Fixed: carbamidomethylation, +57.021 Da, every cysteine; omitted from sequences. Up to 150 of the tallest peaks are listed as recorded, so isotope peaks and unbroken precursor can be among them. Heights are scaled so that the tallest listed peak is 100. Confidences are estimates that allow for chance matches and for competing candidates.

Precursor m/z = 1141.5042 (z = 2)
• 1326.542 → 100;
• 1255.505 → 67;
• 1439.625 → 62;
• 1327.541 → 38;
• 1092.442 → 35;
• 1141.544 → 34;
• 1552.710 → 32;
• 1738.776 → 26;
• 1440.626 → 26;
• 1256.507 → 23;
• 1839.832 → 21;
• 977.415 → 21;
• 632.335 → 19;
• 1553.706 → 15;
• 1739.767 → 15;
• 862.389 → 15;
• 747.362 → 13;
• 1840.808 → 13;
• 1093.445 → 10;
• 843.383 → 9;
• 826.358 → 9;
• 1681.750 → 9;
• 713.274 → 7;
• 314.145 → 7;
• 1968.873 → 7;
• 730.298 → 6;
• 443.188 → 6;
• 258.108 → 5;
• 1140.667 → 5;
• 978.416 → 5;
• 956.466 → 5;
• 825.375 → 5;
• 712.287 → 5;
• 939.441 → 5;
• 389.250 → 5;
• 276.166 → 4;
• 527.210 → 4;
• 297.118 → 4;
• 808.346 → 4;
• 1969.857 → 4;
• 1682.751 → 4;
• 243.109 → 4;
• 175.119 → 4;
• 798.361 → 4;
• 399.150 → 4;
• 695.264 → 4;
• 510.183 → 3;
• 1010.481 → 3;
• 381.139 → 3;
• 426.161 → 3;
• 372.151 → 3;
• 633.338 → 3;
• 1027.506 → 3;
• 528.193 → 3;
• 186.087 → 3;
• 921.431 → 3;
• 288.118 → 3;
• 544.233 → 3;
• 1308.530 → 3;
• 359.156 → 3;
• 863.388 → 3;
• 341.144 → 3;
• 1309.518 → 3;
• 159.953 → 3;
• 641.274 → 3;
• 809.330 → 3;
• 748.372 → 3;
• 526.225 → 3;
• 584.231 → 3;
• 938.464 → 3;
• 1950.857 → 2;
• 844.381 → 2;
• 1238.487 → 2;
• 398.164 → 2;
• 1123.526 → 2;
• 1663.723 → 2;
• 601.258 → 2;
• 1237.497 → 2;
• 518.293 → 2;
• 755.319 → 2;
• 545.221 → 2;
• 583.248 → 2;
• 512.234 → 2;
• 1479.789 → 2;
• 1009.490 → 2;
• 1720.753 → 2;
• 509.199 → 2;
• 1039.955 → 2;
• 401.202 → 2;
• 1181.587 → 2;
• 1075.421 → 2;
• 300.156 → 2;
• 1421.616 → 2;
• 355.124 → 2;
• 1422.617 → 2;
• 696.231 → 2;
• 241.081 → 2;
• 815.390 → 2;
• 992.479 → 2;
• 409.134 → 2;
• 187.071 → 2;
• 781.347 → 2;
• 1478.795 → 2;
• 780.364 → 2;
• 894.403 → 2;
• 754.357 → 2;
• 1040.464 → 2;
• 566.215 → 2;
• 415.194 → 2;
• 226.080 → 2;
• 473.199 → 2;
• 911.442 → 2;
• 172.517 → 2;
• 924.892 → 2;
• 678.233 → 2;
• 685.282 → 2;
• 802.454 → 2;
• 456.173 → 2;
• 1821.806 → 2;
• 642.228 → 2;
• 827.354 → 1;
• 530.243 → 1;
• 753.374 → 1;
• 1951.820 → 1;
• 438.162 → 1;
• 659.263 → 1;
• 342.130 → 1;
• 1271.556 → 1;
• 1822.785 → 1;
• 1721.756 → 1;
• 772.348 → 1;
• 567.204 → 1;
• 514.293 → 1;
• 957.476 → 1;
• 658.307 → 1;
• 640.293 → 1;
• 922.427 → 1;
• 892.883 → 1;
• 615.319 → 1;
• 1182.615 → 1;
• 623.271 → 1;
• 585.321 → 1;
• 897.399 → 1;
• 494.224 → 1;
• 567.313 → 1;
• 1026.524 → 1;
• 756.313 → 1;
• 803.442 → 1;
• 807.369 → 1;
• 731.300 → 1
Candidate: ANQETGELLAYDDDDNEITR [0.99]
Formula: C93H144N26O41
Precursor error: -1.9 ppm
Intensity explained: 81%
From protein: Uncharacterized protein (PBR_0144, D8DXV9)
Location: 38-57
Organism: Segatella baroniae
Residues the ladder does not order: A1-N2
Annotation: y1 175.119; y2 276.166; y3 389.250; y4 518.293; y5 632.335; y6 747.362; y7 862.389; y8 977.415; y9 1092.442; y10 1255.505; y11 1326.542; y12 1439.625; y13 1552.710; y14 1681.750; y15 1738.776; y16 1839.832; y17 1968.873; b2 186.087; b3 314.145; b4 443.188; b5 544.233; b6 601.258; b7 730.298; b8 843.383; b9 956.466; b10 1027.506; y9-NH3 1075.421; y10-H2O 1237.497; y10-NH3 1238.487; y11-H2O 1308.530; y12-H2O 1421.616; y15-H2O 1720.753; y16-H2O 1821.806; y16-NH3 1822.785; y17-H2O 1950.857; y18-H2O++ 1039.955; b3-NH3 297.118; b4-NH3 426.161; b5-H2O 526.225; b5-NH3 527.210; b6-H2O 583.248; b6-NH3 584.231; b7-H2O 712.287; b7-NH3 713.274; b8-H2O 825.375; b8-NH3 826.358; b9-H2O 938.464; b9-NH3 939.441; b10-H2O 1009.490; b10-NH3 1010.481; a4 415.194; a8 815.390; internal GE 187.071; internal NQ 243.109; internal QE 258.108; internal ETG 288.118; internal GEL 300.156; internal QET-H2O 341.144; internal QET 359.156; internal NQE 372.151; internal TGEL 401.202; internal NQET 473.199; y5 13C 633.338; b7 13C 731.300; y6 13C 748.372; b8-NH3 13C 827.354; b8 13C 844.381; y7 13C 863.388; b9 13C 957.476; y8 13C 978.416; y18-H2O++ 13C 1040.464; y9 13C 1093.445; y10 13C 1256.507; y11 13C 1327.541; y12-H2O 13C 1422.617; y12 13C 1440.626; y13 13C 1553.706; y14 13C 1682.751; y15-H2O 13C 1721.756; y15 13C 1739.767

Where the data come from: Sample origin: Segatella baroniae B14. Experimental condition: strain: B14; material: cells; medium: M2-B. Protein cleavage by trypsin. Instrument and fragmentation method: Q Exactive HF, HCD.